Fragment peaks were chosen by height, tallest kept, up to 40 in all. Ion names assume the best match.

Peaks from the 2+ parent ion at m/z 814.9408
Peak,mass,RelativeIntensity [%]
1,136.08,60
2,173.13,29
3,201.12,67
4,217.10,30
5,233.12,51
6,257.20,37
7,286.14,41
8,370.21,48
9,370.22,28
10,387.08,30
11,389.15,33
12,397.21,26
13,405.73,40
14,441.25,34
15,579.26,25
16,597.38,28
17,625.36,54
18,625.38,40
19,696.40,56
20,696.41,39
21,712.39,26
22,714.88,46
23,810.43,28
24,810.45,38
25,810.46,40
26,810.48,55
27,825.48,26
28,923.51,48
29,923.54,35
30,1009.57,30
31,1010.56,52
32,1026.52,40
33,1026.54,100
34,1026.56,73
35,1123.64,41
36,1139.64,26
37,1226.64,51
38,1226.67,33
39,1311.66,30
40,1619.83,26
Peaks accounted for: a2 173.13; b2 201.12; y2 233.12; int IGD 286.14; int PGSK 370.21; int CIGD 389.15; int PGSKA 441.25; b8 712.39; y15^2 714.88; b9 825.48; b11 1010.56; b12 1123.64; b13 1226.67
Candidate peptides: {"VTPGSKAALANLCIGDV": "very likely"}
Modified residues: none; Elemental formula: C70H121N19O23S; Monoisotopic mass: 1627.8603 Da; Mass error: +4.1 ppm; Backbone bonds with an ion: 7 of 16; Protein: PDZ and LIM domain protein 1 (PDLIM1, O00151); Location: 33-49; Taxon: Homo sapiens; Neutral mass: 1627.867 Da; Residues the ladder does not order: V1-T2, P3-A8, A10-N11, I14-G15, D16-V17

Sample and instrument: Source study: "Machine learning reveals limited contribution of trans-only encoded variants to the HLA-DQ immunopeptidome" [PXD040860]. Species sampled: Homo sapiens. The sample: run type: fraction series; strain: IHW09090; material: HLA-homozygous B lymphoblastoid cells; medium: RPMI with 15% fetal bovine serum and sodium pyruvate; extract: HLA-DQ-bound peptides (SPVL3 antibody affinity eluate); fraction: RP-HPLC fraction 24. The peptides were not produced by a protease digestion step. Run on TripleTOF 5600.